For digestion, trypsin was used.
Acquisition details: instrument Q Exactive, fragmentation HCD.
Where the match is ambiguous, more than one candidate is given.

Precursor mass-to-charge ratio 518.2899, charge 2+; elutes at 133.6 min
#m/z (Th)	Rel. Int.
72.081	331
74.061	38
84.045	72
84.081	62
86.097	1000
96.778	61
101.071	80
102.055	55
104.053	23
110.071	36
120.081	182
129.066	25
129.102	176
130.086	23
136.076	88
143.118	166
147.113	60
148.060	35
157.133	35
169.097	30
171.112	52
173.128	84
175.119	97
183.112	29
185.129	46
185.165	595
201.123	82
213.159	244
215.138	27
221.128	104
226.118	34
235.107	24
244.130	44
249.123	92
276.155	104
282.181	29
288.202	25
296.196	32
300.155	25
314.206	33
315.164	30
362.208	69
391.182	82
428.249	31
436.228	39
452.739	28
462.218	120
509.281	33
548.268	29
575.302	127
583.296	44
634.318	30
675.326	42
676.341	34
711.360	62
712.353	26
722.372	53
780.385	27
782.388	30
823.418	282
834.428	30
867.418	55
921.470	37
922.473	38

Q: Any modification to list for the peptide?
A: No modifications to list.

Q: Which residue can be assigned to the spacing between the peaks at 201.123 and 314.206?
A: Gap 113.083: leucine or isoleucine (L/I), residue mass 113.084.

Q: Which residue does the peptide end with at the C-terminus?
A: Lysine, written K.

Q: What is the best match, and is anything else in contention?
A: TVLFIDEAK
Confidence: 98%

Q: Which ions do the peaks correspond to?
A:
147.113: y1 +K
462.218: y4 +DEA
575.302: y5 +I
722.372: y6 +F
201.123: b2 +TV
314.206: b3 +L
129.102: y1-H2O
130.086: y1-NH3
183.112: b2-H2O
296.196: b3-H2O
74.061: a1
173.128: a2
509.281: precursor-H2O 2+
72.081: imm(V)
84.045: imm(E-H2O)
84.081: imm(K-NH3)
86.097: imm(L/I)
102.055: imm(E)
120.081: imm(F)

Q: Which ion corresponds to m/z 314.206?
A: The peak at m/z 314.206 belongs to b3, i.e. the first 3 residues (TVL), charge 1+.

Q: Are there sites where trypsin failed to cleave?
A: It has none.